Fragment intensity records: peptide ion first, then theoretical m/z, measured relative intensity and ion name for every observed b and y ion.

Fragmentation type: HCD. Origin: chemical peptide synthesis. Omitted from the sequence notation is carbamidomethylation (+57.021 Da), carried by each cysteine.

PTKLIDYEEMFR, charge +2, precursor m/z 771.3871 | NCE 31
175.119 10 y1
199.108 21 b2
322.187 5 y2
327.203 49 b3
440.287 61 b4
453.228 11 y3
553.371 18 b5
582.270 13 y4
668.398 11 b6
672.337 52 y10²⁺
711.313 14 y5
722.861 22 y11²⁺
831.461 2 b7
874.376 54 y6
960.504 2 b8
989.403 87 y7
1089.546 2 b9
1102.487 100 y8
1215.571 74 y9
1220.587 1 b10
1343.666 14 y10
1367.655 1 b11
1444.714 6 y11

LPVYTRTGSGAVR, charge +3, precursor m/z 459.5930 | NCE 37
175.119 22 y1
211.144 4 b2
274.187 1 y2
324.177 1 y7²⁺
345.224 1 y3
402.246 3 y4
444.751 1 b8²⁺
452.752 11 y9²⁺
489.278 2 y5
534.283 100 y10²⁺
546.299 8 y6
583.817 88 y11²⁺
601.830 1 b12²⁺
632.344 34 y12²⁺
647.347 15 y7
803.448 1 y8
1032.547 1 b10

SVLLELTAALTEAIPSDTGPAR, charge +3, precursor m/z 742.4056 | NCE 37
175.119 16 y1
187.108 58 b2
300.192 47 b3
343.209 3 y3
400.230 10 y4
400.698 8 y8²⁺
413.276 8 b4
501.278 15 y5
542.318 8 b5
616.305 4 y6
703.337 13 y7
756.450 3 b7
800.390 100 y8
898.524 10 b9
913.474 10 y9
984.511 10 y10
1113.553 5 y11
1214.601 5 y12
1327.685 3 y13

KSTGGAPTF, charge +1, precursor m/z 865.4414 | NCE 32
267.134 9 y2
364.187 58 y3
431.225 5 b5
435.224 6 y4
502.262 100 b6
599.315 9 b7
700.362 15 b8

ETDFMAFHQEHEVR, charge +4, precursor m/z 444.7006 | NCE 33
175.119 20 y1
231.098 1 b2
270.648 6 y4²⁺
274.187 41 y2
312.155 12 y7³⁺
335.169 1 y5²⁺
361.177 10 y8³⁺
384.856 12 y9³⁺
399.199 4 y6²⁺
403.230 16 y3
428.536 13 y10³⁺
467.728 100 y7²⁺
477.559 3 y11³⁺
515.902 1 y12³⁺
540.289 22 y4
541.262 40 y8²⁺
576.781 76 y9²⁺
642.301 45 y10²⁺
669.331 26 y5
715.835 3 y11²⁺
773.349 1 y12²⁺
797.390 45 y6
934.449 11 y7
1081.517 3 y8
1152.554 2 y9

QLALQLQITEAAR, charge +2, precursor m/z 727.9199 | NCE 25
242.150 44 b2
246.156 11 y2
313.187 42 b3
317.193 15 y3
426.271 25 b4
446.236 16 y4
547.283 38 y5
554.330 18 b5
660.367 37 y6
667.414 10 b6
788.426 69 y7
901.510 100 y8
1029.569 80 y9
1142.653 40 y10
1213.690 53 y11